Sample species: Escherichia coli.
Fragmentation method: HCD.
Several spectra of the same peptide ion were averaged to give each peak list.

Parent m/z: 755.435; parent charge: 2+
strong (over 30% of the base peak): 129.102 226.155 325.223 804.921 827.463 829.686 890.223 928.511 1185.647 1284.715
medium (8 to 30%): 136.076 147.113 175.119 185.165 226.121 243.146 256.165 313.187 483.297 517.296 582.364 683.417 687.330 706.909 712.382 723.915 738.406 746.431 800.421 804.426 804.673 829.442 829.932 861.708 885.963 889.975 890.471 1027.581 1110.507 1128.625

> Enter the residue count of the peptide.
Residues: 15.

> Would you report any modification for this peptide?
No.

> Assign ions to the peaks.
y1 +K 147.113 | y5 517.296 | y8 +PNV 827.463 | y9 +T 928.511 | y10 +V 1027.581 | y11 +T 1128.625 | y12 +G 1185.647 | y13 +V 1284.715 | y14^2 +K 706.909 | b2 +PK 226.155 | b3 +V 325.223 | b5 +GT 483.297 | b6 +V 582.364 | y1-H2O 129.102 | p-H2O^2 746.431

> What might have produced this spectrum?
1) PKVGTVTPNVAEAVK 99%

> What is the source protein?
Large ribosomal subunit protein uL1 (rplA, P0A7L0), residues 140 to 154.

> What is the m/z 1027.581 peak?
The identity of the m/z 1027.581 peak is y10: the last 10 residues (VTPNVAEAVK), charge 1+.

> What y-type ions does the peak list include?
y1, y5, y8, y9, y10, y11, y12, y13 and y14.